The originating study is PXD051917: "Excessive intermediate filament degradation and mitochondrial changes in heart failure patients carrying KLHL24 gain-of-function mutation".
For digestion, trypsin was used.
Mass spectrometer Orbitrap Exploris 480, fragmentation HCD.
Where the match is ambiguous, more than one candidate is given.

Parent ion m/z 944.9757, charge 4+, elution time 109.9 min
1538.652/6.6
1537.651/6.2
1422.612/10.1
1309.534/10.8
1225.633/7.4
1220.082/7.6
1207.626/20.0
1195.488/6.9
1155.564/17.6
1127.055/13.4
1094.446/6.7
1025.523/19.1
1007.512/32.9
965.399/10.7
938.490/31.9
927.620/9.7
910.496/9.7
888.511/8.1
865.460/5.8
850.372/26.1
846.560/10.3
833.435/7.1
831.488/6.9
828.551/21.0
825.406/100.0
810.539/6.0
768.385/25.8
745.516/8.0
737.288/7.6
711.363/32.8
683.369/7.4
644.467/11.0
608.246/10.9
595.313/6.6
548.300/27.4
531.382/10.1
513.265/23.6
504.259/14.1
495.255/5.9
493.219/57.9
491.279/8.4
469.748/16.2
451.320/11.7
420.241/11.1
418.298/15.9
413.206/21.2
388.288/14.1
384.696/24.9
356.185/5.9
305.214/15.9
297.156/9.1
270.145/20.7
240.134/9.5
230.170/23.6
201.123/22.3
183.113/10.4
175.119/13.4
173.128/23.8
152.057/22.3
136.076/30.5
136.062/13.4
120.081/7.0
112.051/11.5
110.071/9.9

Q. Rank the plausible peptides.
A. (+304.21)-DAGYGGLSLSIEGPSK(+304.21)VDINTEDLEDGTC(+57.02)R (confidence 0.99)

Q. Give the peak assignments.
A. y1 (175.119), y4 (493.219), y5 (608.246), y6 (737.288), y7 (850.372), y8 (965.399), y9 (1094.446), y10 (1195.488), y11 (1309.534), y12 (1422.612), y13 (1537.651), y17++ (1127.055), y18++ (1155.564), y19++ (1220.082), b1 (420.241), b2 (491.279), b3 (548.300), b4 (711.363), b5 (768.385), b6 (825.406), b7 (938.490), b8 (1025.523), b10 (1225.633), b8-H2O (1007.512), b10-H2O (1207.626), a4 (683.369), a7 (910.496), int(LS-CO) (173.128), int(LS-H2O) (183.113), int(LS) (201.123), int(PSK(+304.21)VD) (831.488), imm. Y (136.076), cleaved tag (305.214), y13 13C (1538.652)

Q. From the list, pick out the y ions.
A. y1, y4, y5, y6, y7, y8, y9, y10, y11, y12, y13, y17, y18 and y19.

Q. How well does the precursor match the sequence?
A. The theoretical value, m/z 944.9750, yields a relative error of +0.8 ppm.

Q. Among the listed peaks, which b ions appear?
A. b1, b2, b3, b4, b5, b6, b7, b8 and b10.

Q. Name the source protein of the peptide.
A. Filamin-A (FLNA, P21333), residues 2074 to 2103.